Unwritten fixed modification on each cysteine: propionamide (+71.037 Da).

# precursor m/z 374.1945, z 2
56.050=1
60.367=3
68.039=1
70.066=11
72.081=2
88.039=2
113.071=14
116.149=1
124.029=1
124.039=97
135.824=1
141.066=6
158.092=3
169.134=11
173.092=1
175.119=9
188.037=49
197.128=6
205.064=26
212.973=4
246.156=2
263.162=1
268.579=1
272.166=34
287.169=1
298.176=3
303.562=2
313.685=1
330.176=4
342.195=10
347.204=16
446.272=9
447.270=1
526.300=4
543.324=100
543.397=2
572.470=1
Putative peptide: GM(+15.99)PVTAR 99%
Formula: C30H54N10O10S
Calculated mass: 746.3745 Da
Precursor error: -0.1 ppm
Matched intensity: 58%
Backbone bonds with an ion: 5 of 6
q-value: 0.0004
Protein match: Peroxiredoxin-6 (PRDX6, O77834)
Organism: Bos taurus
Annotation:
70.066: imm(P)
72.081: imm(V)
141.066: b2-CH4SO+
158.092: y1-NH3+
169.134: int PV-CO
173.092: int TA
175.119: y1+
197.128: int PV
205.064: b2+
246.156: y2+
263.162: y5-H2O++
272.166: y5++
298.176: int PVT
330.176: y3-NH3+
342.195: parent-CH4SO++
347.204: y3+
446.272: y4+
526.300: y5-NH3+
543.324: y5+

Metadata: This one is from Bos taurus. Experimental condition: strain: German Holstein; material: kidney cortex and medulla; medium: total mixed ration, 15% crude protein. Peptides were generated by digestion with trypsin. The instrument used was Q Exactive HF.